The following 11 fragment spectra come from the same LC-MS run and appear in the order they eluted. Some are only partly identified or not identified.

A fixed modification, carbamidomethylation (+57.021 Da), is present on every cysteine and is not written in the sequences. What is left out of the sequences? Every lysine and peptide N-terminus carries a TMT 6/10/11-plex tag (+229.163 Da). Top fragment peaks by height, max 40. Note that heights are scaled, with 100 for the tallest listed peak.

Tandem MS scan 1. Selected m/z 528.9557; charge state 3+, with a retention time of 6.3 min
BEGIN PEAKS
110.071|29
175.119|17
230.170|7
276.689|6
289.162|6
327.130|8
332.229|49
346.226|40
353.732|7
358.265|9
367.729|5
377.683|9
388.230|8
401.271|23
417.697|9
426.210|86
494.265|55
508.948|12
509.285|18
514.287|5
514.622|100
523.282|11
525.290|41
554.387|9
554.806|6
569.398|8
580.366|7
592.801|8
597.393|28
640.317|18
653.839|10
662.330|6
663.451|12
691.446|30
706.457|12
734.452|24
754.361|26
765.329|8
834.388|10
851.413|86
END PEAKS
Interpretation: no reliable match

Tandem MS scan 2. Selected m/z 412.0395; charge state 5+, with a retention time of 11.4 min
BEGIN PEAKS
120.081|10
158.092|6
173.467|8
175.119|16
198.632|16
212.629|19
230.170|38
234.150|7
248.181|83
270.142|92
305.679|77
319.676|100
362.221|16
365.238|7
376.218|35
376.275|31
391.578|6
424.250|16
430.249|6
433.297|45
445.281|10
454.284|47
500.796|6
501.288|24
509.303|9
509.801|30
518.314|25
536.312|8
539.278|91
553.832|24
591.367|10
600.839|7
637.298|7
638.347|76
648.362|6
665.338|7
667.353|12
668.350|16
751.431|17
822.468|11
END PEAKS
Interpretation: TIALHARNAEYNPK
Match confidence: 25%
Close rivals: -
What each peak is: {"376.275": "y1", "553.832": "b8++", "230.170": "tag ion"}

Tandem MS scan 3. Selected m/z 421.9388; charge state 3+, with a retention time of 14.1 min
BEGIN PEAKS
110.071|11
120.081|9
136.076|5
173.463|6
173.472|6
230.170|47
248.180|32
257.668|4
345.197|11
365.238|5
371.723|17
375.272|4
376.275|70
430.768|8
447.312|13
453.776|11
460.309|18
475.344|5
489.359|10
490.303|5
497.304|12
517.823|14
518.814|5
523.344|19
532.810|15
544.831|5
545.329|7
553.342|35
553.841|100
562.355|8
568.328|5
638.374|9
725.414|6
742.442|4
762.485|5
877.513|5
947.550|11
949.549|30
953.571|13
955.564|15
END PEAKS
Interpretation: unidentified

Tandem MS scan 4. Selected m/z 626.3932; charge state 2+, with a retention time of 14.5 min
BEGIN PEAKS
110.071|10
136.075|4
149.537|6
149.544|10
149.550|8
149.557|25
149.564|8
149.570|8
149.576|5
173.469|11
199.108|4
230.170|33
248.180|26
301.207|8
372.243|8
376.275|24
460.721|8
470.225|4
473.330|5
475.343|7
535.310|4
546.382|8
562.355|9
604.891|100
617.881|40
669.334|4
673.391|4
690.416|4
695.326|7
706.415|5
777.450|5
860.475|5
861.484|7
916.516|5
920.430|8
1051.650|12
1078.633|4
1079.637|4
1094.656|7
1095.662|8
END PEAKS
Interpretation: HELPAVK
Match confidence: 30%
Close rivals: -
What each peak is: {"376.275": "y1", "475.343": "y2", "546.382": "y3", "706.415": "b4", "777.450": "b5", "617.881": "parent-NH3++", "110.071": "imm(H)", "230.170": "tag ion"}

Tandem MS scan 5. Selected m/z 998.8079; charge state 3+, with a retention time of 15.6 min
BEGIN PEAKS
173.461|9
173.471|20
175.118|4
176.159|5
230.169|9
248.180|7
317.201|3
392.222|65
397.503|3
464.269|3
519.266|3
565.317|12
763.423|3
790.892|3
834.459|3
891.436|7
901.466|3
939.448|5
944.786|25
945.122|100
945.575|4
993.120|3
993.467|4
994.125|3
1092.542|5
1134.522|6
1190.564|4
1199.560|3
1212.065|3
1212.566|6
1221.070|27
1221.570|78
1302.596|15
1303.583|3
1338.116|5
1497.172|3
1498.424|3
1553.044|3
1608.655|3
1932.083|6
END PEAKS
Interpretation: unassigned

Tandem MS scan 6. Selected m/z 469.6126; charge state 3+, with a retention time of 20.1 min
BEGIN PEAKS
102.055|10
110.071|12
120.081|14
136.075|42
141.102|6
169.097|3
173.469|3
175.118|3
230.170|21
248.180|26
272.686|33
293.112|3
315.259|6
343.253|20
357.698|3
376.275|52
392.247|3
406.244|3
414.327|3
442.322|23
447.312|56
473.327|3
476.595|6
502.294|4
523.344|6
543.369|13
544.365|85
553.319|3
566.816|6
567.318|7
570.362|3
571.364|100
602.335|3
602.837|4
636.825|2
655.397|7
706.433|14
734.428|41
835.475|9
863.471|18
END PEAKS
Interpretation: LVEYEPAK
Match confidence: 95%
Close rivals: -
Calculated monoisotopic mass: 1405.8223 Da | Explained intensity: 84% | Protein: Autophagy-related protein 27 (CTHT_0007140, G0RYL7) | Protein's organism: Chaetomium thermophilum
What each peak is: {"376.275": "y1", "447.312": "y2", "544.365": "y3", "272.686": "y3++", "343.253": "b1", "442.322": "b2", "571.364": "b3", "734.428": "b4", "863.471": "b5", "655.397": "y4-H2O", "315.259": "a1", "414.327": "a2", "543.369": "a3", "706.433": "a4", "835.475": "a5", "141.102": "PA-CO internal", "169.097": "PA internal", "293.112": "EY internal", "102.055": "imm(E)", "136.075": "imm(Y)", "230.170": "tag ion"}

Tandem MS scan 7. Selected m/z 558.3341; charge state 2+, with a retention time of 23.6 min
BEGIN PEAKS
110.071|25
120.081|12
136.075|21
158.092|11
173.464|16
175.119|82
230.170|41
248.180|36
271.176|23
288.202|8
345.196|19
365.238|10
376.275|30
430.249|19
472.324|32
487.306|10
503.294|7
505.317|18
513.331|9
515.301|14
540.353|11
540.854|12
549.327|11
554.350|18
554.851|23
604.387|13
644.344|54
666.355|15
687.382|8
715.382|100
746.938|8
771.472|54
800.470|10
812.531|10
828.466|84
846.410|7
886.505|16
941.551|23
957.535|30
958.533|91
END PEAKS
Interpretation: EAVDALLR
Match confidence: 65%
Close rivals: -
What each peak is: {"175.119": "y1", "288.202": "y2", "472.324": "y4", "430.249": "b2", "644.344": "b4", "715.382": "b5", "828.466": "b6", "941.551": "b7", "158.092": "y1-NH3", "271.176": "y2-NH3", "687.382": "a5", "800.470": "a6", "549.327": "parent-H2O++", "230.170": "tag ion"}

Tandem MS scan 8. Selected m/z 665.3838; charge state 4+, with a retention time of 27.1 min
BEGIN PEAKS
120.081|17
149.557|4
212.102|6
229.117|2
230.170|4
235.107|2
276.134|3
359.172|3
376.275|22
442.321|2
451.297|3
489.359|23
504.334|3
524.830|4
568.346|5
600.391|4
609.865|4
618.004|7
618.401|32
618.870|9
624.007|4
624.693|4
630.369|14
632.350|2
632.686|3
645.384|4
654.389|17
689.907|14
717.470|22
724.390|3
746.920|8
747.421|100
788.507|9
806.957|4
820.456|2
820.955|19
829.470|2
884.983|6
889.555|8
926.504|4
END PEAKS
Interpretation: no reliable match

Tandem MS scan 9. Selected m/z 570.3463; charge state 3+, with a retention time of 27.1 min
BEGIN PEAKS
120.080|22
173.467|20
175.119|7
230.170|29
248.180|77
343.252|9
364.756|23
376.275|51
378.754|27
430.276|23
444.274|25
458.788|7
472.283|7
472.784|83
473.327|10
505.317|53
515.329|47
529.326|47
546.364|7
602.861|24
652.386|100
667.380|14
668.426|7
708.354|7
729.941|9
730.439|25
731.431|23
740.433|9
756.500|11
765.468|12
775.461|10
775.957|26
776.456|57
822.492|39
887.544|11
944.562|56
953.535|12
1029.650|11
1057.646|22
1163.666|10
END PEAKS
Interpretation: NEGKGLFEK
Match confidence: 15%
Close rivals: NEGKLGFEK 10%
What each peak is (best match): {"376.275": "y1", "505.317": "y2", "652.386": "y3", "765.468": "y4", "822.492": "y5", "887.544": "b4", "444.274": "b4++", "944.562": "b5", "472.784": "b5++", "1057.646": "b6", "529.326": "b6++", "602.861": "b7++", "667.380": "b8++", "1029.650": "a6", "120.080": "imm(F)", "230.170": "tag ion"}

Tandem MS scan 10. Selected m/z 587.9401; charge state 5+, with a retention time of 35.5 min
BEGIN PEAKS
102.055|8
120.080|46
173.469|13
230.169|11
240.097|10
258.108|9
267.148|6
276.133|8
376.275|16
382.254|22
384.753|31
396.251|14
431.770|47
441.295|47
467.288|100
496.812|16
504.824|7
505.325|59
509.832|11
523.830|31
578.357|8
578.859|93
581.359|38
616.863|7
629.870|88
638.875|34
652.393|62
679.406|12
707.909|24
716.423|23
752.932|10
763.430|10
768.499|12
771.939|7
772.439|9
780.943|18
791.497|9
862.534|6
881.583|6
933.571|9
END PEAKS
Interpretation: no peptide assigned

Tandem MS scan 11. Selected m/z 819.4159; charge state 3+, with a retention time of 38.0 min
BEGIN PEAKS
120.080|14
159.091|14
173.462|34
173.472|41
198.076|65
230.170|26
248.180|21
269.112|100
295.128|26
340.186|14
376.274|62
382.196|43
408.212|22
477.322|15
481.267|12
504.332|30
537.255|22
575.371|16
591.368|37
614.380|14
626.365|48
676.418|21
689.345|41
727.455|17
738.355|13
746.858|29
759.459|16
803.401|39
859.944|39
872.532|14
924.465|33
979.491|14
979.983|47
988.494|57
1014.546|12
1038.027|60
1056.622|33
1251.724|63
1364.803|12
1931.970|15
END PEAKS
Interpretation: no reliable match
A peptide near this m/z would explain some peaks: TFLPAADCLLEM[Oxidation]MILHLPSPVTAQK/4 at m/z 818.45, with y1 376.274, y2 504.332, y3 575.371, b3 591.368, y4 676.418, b5 759.459, y8 1056.622

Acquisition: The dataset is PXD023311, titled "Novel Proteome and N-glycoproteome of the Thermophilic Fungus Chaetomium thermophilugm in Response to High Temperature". In terms of species, the sample is from Thermochaetoides thermophila. Conditions of this sample: strain: CGMCC 3.17990; material: mycelium; medium: CCM medium; time: 3 days growth; temperature: 30, 50 and 55 °C mixed in one TMT set; fraction: 15. Proteins were proteolysed with trypsin. Acquisition: HCD on Q Exactive Plus.